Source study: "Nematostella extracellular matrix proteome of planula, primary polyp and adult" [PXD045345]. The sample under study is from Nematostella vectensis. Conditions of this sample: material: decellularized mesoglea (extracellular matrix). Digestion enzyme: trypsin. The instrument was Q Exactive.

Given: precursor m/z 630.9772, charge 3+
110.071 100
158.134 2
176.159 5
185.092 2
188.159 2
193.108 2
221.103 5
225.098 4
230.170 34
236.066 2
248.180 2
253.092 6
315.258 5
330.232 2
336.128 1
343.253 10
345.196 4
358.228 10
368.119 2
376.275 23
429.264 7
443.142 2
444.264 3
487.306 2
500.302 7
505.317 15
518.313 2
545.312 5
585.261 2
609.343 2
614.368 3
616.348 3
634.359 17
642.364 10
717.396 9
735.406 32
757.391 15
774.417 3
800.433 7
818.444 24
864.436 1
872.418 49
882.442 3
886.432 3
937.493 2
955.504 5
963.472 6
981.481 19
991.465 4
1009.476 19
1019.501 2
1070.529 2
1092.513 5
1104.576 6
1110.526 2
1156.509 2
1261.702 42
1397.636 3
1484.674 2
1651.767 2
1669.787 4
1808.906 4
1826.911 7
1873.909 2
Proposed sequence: [TMT6plex]-LSPDDDHM[Oxidation]TEEK[TMT6plex] (very high, 99%)
PTMs: a TMT 6/10/11-plex tag on the N-terminus, oxidation on M8 and a TMT 6/10/11-plex tag on K12; Precursor mass error: +0.8 ppm; Bonds covered: 9 of 11; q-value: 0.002; Source protein: Uncharacterized protein (NEMVEDRAFT_v1g167354, A7S7E1); Location: 527-538; Protein's organism: Nematostella vectensis; Measured neutral mass: 1889.910 Da
Annotation: [(110.071, "immonium H"), (872.418, "b(6)"), (230.170, "intact tag"), (735.406, "y(4)"), (818.444, "y(5)-CH4SO"), (376.275, "y(1)"), (1009.476, "b(7)"), (981.481, "a(7)"), (634.359, "y(3)"), (757.391, "b(5)"), (505.317, "y(2)"), (642.364, "b(4)"), (343.253, "b(1)"), (717.396, "y(4)-H2O"), (253.092, "internal DH"), (1092.513, "b(8)-CH4SO"), (315.258, "a(1)"), (955.504, "y(6)-CH4SO"), (225.098, "internal DH-CO"), (991.465, "b(7)-H2O"), (882.442, "y(5)"), (616.348, "y(3)-H2O"), (614.368, "a(4)"), (1397.636, "y(10)-CH4SO"), (1070.529, "y(7)-CH4SO"), (487.306, "y(2)-H2O"), (1484.674, "y(11)-CH4SO"), (1019.501, "y(6)"), (1156.509, "b(8)"), (368.119, "internal DDH"), (185.092, "internal SP"), (443.142, "internal PDDD"), (864.436, "y(5)-H2O")]